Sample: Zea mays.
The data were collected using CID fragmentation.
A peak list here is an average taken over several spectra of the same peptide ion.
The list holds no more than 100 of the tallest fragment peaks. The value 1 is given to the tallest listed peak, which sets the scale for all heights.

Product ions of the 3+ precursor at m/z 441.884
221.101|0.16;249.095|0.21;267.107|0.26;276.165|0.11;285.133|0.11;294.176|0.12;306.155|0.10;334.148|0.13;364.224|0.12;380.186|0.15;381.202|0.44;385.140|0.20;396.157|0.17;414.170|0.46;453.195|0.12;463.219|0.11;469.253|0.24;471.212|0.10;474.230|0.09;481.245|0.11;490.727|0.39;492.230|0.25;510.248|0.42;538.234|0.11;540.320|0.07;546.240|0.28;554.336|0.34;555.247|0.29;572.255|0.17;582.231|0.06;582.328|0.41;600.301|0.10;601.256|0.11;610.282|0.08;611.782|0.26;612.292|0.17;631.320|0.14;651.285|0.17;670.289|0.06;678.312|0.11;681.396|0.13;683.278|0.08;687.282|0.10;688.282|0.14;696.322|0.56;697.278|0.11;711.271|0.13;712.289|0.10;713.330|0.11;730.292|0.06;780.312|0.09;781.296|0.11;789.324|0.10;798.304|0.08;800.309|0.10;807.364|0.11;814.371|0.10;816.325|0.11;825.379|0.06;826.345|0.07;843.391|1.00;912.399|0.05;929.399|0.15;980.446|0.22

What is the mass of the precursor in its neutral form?
The neutral mass is 1322.630 Da, from (m/z − 1.00728) × 3.

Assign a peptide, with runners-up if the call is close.
TLEHFWESFK
Posterior probability: 99%

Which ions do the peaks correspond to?
EH-H2O internal at 249.095, EH internal at 267.107, y2-H2O at 276.165, HF internal at 285.133, y2 at 294.176, FW-CO internal at 306.155, FW internal at 334.148, LEH internal at 380.186, y3 at 381.202, EHF-H2O internal at 396.157, EHF internal at 414.170, b4-H2O at 463.219, HFW internal at 471.212, y7++ at 490.727, y4-H2O at 492.230, y4 at 510.248, y8-H2O++ at 546.240, y8++ at 555.247, b5-H2O at 610.282, y9++ at 611.782, y9++ isotope at 612.292, y5-H2O at 678.312, y5 at 696.322, b6 at 814.371, y6-H2O at 825.379, y6 at 843.391, y7 at 980.446

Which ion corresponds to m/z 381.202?
Peak at m/z 381.202, assigned y3: the last 3 residues (SFK), charge 1+.